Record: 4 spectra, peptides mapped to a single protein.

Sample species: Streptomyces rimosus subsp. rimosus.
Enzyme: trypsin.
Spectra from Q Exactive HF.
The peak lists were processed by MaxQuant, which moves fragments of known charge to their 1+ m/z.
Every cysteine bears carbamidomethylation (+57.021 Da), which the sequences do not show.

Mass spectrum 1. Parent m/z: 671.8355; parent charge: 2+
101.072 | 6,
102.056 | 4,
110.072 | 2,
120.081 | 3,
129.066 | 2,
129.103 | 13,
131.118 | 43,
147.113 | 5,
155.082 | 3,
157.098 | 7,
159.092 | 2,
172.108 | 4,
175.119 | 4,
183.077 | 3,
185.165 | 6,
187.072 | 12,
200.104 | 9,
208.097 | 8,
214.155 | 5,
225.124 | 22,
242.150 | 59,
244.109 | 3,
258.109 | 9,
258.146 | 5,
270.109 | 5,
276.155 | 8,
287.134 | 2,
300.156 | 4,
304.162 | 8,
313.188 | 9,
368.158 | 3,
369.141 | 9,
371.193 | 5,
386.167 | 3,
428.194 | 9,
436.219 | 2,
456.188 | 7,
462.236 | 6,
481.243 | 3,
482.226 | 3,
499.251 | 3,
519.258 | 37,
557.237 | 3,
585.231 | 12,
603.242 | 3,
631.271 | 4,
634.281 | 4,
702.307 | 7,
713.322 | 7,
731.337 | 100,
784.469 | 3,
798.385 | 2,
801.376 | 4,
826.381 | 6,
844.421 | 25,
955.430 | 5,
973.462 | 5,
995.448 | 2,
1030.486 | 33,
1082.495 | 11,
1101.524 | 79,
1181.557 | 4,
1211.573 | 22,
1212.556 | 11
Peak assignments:
  101.072 immonium Q
  102.056 immonium E
  129.066 internal AG
  129.103 y1-H2O
  147.113 y1
  159.092 immonium W
  172.108 internal QA-CO
  187.072 internal GE
  200.104 internal QA
  214.155 a2
  225.124 b2-NH3
  242.150 b2
  244.109 internal GW
  258.109 internal AGE
  258.146 y2-H2O
  270.109 internal PDG
  276.155 y2
  300.156 internal GEL
  313.188 b3
  371.193 internal AGEL
  386.167 internal QAGE
  456.188 internal PDGW
  462.236 y3
  481.243 b5-H2O
  482.226 b5-NH3
  499.251 b5
  519.258 y4
  585.231 internal PDGWE
  634.281 y5
  713.322 y6-H2O
  731.337 y6
  844.421 y7
  973.462 y8
  1030.486 y9
  1101.524 y10
  1211.573 y11-H2O
  1212.556 y11-NH3
Rank 1: IQAGELPDGWEK
Reliability: confident, 99%
Other contenders: nothing close

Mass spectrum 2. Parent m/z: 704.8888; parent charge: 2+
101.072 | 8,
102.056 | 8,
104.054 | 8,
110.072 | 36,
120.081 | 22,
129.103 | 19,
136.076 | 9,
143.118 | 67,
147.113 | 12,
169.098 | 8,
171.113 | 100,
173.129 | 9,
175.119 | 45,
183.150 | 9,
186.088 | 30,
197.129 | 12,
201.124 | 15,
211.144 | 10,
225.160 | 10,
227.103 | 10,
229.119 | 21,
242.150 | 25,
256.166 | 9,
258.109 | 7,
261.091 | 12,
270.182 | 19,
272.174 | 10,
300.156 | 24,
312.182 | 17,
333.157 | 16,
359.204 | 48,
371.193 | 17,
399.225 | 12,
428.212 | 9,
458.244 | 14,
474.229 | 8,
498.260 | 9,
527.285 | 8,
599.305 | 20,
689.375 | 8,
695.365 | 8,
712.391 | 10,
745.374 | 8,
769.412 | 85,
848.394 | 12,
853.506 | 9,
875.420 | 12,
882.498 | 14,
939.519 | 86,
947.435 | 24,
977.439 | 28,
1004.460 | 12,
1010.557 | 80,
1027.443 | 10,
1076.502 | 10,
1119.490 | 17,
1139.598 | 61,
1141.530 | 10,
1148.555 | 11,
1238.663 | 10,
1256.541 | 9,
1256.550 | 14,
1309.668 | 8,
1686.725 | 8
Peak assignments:
  102.056 immonium E
  110.072 immonium H
  143.118 a2
  171.113 b2
  175.119 y1
  201.124 internal VE-CO
  229.119 internal VE
  242.150 internal AGI
  258.109 internal EAG
  270.182 b3
  300.156 internal AVE
  312.182 y2
  371.193 internal AVEA
  399.225 b4
  458.244 internal GLTW
  498.260 y3
  527.285 b6
  599.305 y4
  695.365 y5-NH3
  712.391 y5
  769.412 y6
  882.498 y7
  939.519 y8
  1010.557 y9
  1139.598 y10
  1238.663 y11
Rank 1: VAVEAGIGLTWHR
Reliability: confident, 99%
Other contenders: nothing close

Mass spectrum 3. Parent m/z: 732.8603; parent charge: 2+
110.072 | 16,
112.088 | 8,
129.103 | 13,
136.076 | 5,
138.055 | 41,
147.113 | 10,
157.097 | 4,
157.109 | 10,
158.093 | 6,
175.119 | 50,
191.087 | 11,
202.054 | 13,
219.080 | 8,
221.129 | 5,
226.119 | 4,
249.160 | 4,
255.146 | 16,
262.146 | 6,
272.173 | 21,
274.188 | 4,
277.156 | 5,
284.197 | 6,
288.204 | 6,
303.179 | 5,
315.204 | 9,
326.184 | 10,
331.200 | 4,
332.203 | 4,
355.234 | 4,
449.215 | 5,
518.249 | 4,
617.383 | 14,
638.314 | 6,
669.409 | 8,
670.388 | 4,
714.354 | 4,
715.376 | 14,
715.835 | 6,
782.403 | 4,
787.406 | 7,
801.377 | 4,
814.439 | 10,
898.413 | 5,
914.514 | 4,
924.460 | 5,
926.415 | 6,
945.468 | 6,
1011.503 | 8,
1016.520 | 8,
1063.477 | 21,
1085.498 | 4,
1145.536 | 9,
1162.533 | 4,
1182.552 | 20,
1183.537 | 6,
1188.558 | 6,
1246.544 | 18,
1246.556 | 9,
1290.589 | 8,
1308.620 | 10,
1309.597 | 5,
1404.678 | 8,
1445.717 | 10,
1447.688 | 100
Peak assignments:
  110.072 immonium H
  112.088 immonium R-NH3
  136.076 immonium Y
  157.109 y1-H2O
  158.093 y1-NH3
  175.119 y1
  303.179 y2
  449.215 b3
  782.403 y6
  926.415 b7
  945.468 y7
  1016.520 y8
  1063.477 b8
  1145.536 y9
  1162.533 b9
  1290.589 b10
  1308.620 y10
Rank 1: RYEAYGWHVQR
Reliability: confident, 99%
Other contenders: nothing close

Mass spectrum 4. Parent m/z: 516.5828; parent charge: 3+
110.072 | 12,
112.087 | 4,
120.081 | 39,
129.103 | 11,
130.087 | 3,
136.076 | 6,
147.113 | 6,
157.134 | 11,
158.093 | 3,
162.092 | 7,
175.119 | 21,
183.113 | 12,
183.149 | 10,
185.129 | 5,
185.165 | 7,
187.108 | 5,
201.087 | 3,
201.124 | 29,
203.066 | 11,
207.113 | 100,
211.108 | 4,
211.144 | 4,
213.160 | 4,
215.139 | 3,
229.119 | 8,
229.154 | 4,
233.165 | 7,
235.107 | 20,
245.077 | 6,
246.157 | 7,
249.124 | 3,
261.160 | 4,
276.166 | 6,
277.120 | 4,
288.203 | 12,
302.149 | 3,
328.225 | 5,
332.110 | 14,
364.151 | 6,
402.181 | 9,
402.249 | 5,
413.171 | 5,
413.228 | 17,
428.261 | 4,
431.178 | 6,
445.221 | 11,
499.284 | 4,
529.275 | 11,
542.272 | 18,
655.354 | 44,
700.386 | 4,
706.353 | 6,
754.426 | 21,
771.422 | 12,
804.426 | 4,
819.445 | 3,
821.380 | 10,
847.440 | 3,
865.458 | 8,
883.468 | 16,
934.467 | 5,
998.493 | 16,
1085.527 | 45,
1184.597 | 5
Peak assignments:
  110.072 immonium H
  112.087 immonium R-NH3
  120.081 immonium F
  158.093 y1-NH3
  175.119 y1
  185.165 internal VL-CO
  187.108 internal VS
  201.124 internal EV-CO
  203.066 internal SD
  207.113 y3++
  211.108 internal EV-H2O
  213.160 internal VL
  229.119 internal EV
  235.107 b2
  245.077 internal DE
  249.124 internal FE-CO
  276.166 y2
  277.120 internal FE
  332.110 internal SDE
  364.151 b3
  413.228 y3
  431.178 internal EVSD
  542.272 y4
  655.354 y5
  754.426 y6
  865.458 y7-H2O
  883.468 y7
  998.493 y8
  1085.527 y9
  1184.597 y10
Rank 1: SFEVSDEVLEHTR
Reliability: confident, 99%
Other contenders: nothing close

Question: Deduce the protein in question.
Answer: Transketolase (tkt, A0ABY3Z9W4).

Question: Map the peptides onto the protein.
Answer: RYEAYGWHVQR (219-229), SFEVSDEVLEHTR (303-315), IQAGELPDGWEK (349-360), VAVEAGIGLTWHR (633-645).

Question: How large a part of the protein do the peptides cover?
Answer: 49/692 residues (7%).